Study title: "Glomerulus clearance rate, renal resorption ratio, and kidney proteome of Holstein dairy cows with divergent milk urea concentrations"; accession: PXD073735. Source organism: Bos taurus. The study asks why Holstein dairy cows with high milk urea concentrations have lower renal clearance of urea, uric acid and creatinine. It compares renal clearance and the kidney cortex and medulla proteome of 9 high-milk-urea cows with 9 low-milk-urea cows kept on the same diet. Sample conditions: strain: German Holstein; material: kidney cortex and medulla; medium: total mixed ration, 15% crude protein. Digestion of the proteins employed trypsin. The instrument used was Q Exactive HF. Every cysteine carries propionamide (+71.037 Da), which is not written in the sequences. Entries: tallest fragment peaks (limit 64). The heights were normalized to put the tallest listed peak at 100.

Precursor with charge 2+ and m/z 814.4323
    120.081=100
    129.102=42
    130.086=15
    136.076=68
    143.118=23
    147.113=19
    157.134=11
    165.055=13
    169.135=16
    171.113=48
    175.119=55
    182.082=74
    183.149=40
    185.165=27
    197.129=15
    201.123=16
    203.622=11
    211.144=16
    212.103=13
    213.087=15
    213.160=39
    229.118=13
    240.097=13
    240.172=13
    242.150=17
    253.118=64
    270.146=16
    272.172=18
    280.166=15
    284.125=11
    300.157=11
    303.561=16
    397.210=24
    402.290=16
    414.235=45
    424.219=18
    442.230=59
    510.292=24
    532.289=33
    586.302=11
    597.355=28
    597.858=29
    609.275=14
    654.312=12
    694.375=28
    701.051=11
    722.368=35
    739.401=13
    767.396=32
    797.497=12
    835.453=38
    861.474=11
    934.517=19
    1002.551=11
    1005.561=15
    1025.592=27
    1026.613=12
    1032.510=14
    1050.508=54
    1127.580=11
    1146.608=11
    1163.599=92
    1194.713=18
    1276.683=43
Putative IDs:
  SSGPIPDLPEGIIVAY - 99%
Elemental formula: C75H118N16O24
Calculated mass: 1626.8505 Da
Precursor mass error: -0.3 ppm
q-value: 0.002
Source protein: Ubiquitin-like modifier-activating enzyme 5 (UBA5, A7MAZ3)
Residues: 357-372
Neutral mass: 1626.850 Da
Annotated peaks: Y immonium 136.08, y1+ 182.08, y2+ 253.12, internal PEG 284.13, internal EGI 300.16, internal LPEG 397.21, a5+ 414.24, b5-H2O+ 424.22, b5+ 442.23, internal PEGII 510.29, b7+ 654.31, a8+ 739.40, b8+ 767.40, y8+ 861.47, b11-H2O+ 1032.51, b11+ 1050.51, b12+ 1163.60, b13+ 1276.68